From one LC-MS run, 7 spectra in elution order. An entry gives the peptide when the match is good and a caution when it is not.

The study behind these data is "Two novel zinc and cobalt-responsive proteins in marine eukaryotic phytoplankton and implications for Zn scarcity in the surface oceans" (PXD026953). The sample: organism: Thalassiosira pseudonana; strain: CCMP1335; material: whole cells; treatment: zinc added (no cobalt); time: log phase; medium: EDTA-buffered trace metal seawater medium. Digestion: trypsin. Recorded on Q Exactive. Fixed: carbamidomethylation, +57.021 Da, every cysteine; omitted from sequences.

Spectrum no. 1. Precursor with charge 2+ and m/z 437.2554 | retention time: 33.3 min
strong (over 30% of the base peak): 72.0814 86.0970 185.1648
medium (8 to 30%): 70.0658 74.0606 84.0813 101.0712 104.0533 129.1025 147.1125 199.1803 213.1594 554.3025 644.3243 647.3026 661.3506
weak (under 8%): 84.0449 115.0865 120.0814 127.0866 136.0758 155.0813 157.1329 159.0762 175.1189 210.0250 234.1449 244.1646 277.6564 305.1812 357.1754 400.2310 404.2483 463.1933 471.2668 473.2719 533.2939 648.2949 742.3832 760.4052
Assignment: LVQEVASK [confident, 99%]
Assigned peaks:
ion	m/z
imm. L/I	86.0970
a2	185.1648
imm. V	72.0814
y6	661.3506
imm. K-NH3	84.0813
y1-H2O	129.1025
y1	147.1125
imm. Q	101.0712
y6-NH3	644.3243
b2	213.1594
imm. E-H2O	84.0449
y3	305.1812
y5	533.2939
int AS	159.0762
y2	234.1449
y4	404.2483
int VQE	357.1754

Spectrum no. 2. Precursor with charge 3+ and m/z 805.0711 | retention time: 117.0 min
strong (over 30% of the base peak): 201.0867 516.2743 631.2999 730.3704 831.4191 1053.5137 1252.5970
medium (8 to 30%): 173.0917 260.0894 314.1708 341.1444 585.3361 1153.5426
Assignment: EALMTTVHAVTATQQTVDGPSQK [fairly confident, 90%]
Assigned peaks:
ion	m/z
y8	831.4191
y5	516.2743
y7	730.3704
y6	631.2999
b2	201.0867
a2	173.0917
b3	314.1708

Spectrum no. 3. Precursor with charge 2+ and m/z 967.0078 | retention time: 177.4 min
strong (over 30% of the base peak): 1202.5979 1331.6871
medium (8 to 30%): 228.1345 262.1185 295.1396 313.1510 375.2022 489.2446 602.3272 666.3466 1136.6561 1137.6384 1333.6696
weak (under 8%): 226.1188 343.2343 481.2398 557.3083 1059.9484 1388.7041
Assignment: LNFNLPQETLYDAAPVK [fairly confident, 90%]
Assigned peaks:
ion	m/z
y12	1331.6871
b2	228.1345
b5	602.3272
b4	489.2446
int NF	262.1185
b11	1333.6696
b3	375.2022
y12^2	666.3466
y3	343.2343
int PQ	226.1188

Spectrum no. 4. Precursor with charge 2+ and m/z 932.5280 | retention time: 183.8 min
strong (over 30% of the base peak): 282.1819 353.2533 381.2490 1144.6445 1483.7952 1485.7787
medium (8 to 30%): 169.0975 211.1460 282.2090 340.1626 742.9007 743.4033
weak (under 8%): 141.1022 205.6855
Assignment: APLVPNGAPVVNALFTQR [tentative, 60%]
Assigned peaks:
ion	m/z
y14	1483.7952
b3	282.1819
a4	353.2533
y10	1144.6445
b4	381.2490
b2	169.0975
int PNGA	340.1626
int PL	211.1460
a2	141.1022

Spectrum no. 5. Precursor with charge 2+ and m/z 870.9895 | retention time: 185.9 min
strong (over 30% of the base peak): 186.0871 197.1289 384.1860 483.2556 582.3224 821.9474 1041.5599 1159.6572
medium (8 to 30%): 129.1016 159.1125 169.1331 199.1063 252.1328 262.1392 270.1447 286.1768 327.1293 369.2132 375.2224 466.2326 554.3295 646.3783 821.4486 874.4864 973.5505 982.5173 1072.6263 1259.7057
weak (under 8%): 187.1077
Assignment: VPTANVSVVDLTAVLDK [confident, 99%]
Assigned peaks:
ion	m/z
y11	1159.6572
b5	483.2556
b6	582.3224
int PTAN	384.1860
b2	197.1289
int AN	186.0871
int VSV	286.1768
y3	375.2224
a2	169.1331
y8	874.4864
y10	1072.6263
y6	646.3783
y9	973.5505
b10	982.5173
b5-NH3	466.2326
a6	554.3295
y2	262.1392
y16^2	821.4486
int PTA-H2O	252.1328
int PTA	270.1447
b4	369.2132
int PT	199.1063
y1-H2O	129.1016
int VS-CO	159.1125
int VS	187.1077

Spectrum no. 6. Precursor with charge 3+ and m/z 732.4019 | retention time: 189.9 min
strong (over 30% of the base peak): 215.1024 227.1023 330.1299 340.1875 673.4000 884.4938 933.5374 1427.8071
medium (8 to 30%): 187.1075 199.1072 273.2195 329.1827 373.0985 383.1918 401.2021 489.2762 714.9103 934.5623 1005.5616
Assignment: VDDVPEIPLVLDNTLESAKK [tentative, 60%]
Assigned peaks:
ion	m/z
b3	330.1299
int PE	227.1023
y13	1427.8071
b2	215.1024
int PEI	340.1875
y17^2	933.5374
a2	187.1075
int LESA	401.2021
int NTL	329.1827
int PE-CO	199.1072

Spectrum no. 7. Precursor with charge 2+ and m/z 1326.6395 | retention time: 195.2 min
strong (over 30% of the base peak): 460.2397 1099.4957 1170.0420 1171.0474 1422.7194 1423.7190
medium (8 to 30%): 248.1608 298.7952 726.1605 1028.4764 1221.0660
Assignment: VITPFGGEGENEPLLAYEFEPDTK [fairly confident, 90%]
Assigned peaks:
ion	m/z
y4	460.2397
y9	1099.4957
y21^2	1170.0420
y12	1422.7194
y2	248.1608